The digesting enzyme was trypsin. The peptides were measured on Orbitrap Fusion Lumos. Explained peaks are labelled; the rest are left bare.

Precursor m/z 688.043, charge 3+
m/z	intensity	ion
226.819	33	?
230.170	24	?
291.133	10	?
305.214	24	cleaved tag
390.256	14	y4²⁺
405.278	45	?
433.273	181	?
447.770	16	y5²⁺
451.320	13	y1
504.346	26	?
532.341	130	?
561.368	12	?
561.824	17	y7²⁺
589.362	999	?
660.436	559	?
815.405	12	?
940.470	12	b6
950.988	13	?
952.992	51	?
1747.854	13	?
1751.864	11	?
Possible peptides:
1) (tmtpro)-SQFASDLDDATRK(tmtpro) [medium, 75%]
Neutral mass: 2061.107 Da